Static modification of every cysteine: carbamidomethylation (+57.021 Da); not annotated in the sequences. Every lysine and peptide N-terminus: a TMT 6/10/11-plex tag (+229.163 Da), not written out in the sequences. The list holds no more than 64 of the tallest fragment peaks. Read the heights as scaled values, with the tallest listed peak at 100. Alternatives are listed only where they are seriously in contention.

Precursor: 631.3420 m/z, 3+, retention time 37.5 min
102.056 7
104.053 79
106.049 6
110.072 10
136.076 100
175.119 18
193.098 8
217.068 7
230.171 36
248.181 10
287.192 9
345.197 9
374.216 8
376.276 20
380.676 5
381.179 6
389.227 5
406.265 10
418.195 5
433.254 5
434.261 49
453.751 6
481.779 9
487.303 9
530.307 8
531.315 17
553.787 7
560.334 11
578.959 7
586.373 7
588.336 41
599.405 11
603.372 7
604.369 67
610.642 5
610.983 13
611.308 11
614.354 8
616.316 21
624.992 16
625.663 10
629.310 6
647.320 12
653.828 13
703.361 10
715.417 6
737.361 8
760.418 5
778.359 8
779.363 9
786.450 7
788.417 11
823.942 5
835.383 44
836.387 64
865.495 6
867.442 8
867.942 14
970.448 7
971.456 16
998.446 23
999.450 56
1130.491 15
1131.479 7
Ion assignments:
- 175.119: y1
- 374.216: y4
- 487.303: y5
- 586.373: y6
- 715.417: y7
- 786.450: y8
- 389.227: b4++
- 453.751: b5++
- 553.787: b7++
- 653.828: b9++
- 703.361: b10++
- 788.417: b12++
- 823.942: b13++
- 760.418: b4-NH3
- 625.663: parent-NH3+++
- 102.056: immonium E
- 136.076: immonium Y
- 230.171: whole tag
Best hit: YLRDEAEAEVLGAAR (very high, 99%)
Modifications: only the fixed ones
Formula: C79[13C]4H135N22[15N]O27
Intensity explained: 25%
Bond coverage: 10 of 14
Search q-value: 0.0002
Source protein: Polyprenol dehydrogenase (Dhrsx, A0A8J8YGQ6)
Protein's organism: Rattus norvegicus
Order not shown by the fragments: Y1-D4, A6-E7

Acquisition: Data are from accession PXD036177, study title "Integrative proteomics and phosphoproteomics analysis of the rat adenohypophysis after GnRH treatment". Taxonomy: Rattus norvegicus. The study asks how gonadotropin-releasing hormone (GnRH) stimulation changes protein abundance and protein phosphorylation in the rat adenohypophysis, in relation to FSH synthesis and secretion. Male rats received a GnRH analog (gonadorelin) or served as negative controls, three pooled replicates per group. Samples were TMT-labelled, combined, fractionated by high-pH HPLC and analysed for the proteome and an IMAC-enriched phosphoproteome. Conditions of this sample: material: adenohypophysis; multiplexed conditions: negative control and GnRH (gonadorelin) treated. The digestion used trypsin. Instrument and fragmentation method: Q Exactive HF, HCD.